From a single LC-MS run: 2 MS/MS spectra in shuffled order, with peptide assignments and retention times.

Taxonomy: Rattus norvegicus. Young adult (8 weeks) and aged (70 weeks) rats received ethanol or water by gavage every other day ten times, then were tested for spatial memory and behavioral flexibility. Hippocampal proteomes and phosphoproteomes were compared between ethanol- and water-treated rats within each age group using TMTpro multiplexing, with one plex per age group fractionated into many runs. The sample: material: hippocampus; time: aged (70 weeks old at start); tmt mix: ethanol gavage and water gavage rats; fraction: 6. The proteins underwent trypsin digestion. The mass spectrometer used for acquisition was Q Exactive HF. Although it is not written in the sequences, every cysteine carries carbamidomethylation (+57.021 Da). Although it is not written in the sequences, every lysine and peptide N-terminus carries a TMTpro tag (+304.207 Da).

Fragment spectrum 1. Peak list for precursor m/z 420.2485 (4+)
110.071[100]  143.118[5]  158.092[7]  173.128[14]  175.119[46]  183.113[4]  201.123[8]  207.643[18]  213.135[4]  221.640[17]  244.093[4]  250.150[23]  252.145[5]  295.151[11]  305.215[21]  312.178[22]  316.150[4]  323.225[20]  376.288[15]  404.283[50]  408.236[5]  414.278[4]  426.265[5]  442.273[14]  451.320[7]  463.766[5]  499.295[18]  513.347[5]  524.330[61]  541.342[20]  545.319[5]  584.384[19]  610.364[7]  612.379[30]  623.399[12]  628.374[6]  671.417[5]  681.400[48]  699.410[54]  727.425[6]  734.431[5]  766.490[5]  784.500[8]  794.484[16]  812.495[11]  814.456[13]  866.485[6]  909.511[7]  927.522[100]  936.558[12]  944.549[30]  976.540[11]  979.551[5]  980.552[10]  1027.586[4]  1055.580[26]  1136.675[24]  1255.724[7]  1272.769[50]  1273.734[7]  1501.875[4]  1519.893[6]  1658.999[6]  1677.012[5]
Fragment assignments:
  175.12 y1 +R
  312.18 y2 +H
  213.14 y3²⁺ +L
  524.33 y4 +V
  623.40 y5 +V
  866.49 y7 +DQ
  442.27 b1 +H
  221.64 b1²⁺
  499.30 b2 +G
  250.15 b2²⁺
  612.38 b3 +L
  699.41 b4 +S
  812.50 b5 +L
  927.52 b6 +D
  1055.58 b7 +Q
  158.09 y1-NH3
  295.15 y2-NH3
  408.24 y3-NH3
  734.43 y6-NH3
  681.40 b4-H2O
  794.48 b5-H2O
  909.51 b6-H2O
  414.28 a1
  584.38 a3
  671.42 a4
  784.50 a5
  1027.59 a7
  173.13 LS-CO internal
  183.11 LS-H2O internal
  201.12 LS internal
  244.09 DQ internal
  316.15 SLD internal
  110.07 Imm-H
  305.22 intact tag
Ranked matches: {"HGLSLDQVVLHR": "near certain"}
Eluted at 48.6 min

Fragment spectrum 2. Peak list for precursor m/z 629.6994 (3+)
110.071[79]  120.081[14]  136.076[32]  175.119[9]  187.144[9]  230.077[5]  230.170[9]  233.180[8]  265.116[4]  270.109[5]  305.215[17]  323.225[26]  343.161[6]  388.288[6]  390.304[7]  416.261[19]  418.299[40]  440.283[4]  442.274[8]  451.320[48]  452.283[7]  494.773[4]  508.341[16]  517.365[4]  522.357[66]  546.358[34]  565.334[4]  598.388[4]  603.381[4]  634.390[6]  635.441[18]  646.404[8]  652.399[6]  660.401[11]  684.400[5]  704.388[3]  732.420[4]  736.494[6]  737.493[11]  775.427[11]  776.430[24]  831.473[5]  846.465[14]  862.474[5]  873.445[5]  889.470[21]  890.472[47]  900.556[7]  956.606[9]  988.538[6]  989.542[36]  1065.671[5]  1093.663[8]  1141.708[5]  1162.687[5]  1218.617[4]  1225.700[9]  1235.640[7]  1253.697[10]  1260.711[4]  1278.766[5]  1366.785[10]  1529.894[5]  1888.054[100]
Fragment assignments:
  451.32 y1 +K
  522.36 y2 +A
  635.44 y3 +I
  736.49 y4 +T
  418.30 b1 +L
  546.36 b2 +Q
  660.40 b3 +N
  775.43 b4 +N[Deamidated]
  889.47 b5 +N
  988.54 b6 +V
  390.30 a1
  136.08 Imm-Y
  305.22 intact tag
Ranked matches: {"LQNN[Deamidated]NVYTIAK": "very likely"}
Eluted at 63.7 min